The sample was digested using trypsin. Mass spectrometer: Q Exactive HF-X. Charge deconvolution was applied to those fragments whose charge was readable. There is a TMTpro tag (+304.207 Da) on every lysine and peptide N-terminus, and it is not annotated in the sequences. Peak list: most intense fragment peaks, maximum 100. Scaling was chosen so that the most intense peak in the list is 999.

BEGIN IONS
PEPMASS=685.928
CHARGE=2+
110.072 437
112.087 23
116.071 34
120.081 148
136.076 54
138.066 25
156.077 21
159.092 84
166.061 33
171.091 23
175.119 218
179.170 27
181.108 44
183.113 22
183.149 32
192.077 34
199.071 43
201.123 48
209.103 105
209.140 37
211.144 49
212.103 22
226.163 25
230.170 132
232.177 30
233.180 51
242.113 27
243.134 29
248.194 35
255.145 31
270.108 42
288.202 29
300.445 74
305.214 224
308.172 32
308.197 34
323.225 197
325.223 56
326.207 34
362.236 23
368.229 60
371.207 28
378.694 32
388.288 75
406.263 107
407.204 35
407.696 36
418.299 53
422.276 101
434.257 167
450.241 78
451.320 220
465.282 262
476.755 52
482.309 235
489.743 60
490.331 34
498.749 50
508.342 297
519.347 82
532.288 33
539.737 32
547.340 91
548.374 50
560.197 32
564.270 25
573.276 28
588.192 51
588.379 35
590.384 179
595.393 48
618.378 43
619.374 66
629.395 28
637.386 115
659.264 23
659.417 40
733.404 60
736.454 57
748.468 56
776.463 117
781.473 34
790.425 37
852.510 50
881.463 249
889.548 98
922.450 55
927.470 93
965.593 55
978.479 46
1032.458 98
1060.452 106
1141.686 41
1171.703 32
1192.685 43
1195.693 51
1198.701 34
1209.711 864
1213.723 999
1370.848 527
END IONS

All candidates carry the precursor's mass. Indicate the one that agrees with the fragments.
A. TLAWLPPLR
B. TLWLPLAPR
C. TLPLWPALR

Answer: A
Match counts for b and y ions: 12 for A, 5 for B and 6 for C.

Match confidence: very high, 99%
Assigned peaks: 112.09 Imm-R-NH3 | 159.09 Imm-W | 175.12 y(1) | 288.20 y(2) | 305.21 tag ion | 368.23 y(3)-NH3 | 406.26 b(1) | 465.28 y(4)-NH3 | 482.31 y(4) | 519.35 b(2) | 590.38 b(3) | 595.39 y(5) | 748.47 a(4) | 776.46 b(4) | 781.47 y(6) | 852.51 y(7) | 889.55 b(5) | 965.59 y(8) | 1370.85 prec